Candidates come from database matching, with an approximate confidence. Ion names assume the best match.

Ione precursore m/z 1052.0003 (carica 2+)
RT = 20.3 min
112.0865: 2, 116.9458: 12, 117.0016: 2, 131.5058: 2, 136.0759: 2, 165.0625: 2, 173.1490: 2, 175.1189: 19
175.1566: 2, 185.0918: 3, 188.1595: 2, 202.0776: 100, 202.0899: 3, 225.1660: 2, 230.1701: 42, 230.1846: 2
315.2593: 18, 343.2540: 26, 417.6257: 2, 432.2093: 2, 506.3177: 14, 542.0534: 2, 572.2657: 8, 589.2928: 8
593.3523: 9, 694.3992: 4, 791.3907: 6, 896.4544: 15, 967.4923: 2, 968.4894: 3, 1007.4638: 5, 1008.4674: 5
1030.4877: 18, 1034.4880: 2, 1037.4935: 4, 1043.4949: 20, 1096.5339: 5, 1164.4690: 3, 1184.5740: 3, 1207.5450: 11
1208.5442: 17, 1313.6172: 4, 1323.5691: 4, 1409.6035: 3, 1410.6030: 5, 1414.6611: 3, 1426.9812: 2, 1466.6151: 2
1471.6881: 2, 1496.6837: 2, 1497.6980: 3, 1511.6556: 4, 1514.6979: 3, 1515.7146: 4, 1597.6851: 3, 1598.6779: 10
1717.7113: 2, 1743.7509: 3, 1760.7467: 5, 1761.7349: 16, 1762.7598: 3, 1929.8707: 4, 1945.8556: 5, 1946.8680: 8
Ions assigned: 230.1701 is intact tag | 343.2540 is b1 | 1043.4949 is precursor-NH3(2+) | 175.1189 is y1 | 315.2593 is a1 | 1208.5442 is y11 13C | 896.4544 is b6 | 506.3177 is b2 | 1207.5450 is y11 | 593.3523 is b3 | 589.2928 is y5 | 572.2657 is y5-NH3 | 791.3907 is y7 | 1008.4674 is y9 13C | 1096.5339 is b8 | 1410.6030 is y13 13C | 1007.4638 is y9 | 1760.7467 is y16 | 694.3992 is b4 | 1409.6035 is y13 | 1597.6851 is y15 | 1497.6980 is b12-H2O 13C | 1514.6979 is b12 | 1496.6837 is b12-H2O | 112.0865 is R-NH3 immonium | 136.0759 is Y immonium | 967.4923 is b7
Proposed peptides:
  (tmt)-IYSTSDAESETTPSTER [0.99]
Precursor mass error: +0.3 ppm
Matched intensity: 52%
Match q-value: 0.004
Precursor neutral mass: 2101.986 Da

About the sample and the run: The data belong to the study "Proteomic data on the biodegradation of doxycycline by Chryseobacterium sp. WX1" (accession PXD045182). Sampled organism(s): Chryseobacterium sp. P567. Conditions of this sample: strain: WX1; material: cells; time: 24 h; medium: doxycycline degradation medium. Cleavage enzyme: trypsin. The spectra come from Orbitrap Exploris 480, and fragmentation was by HCD.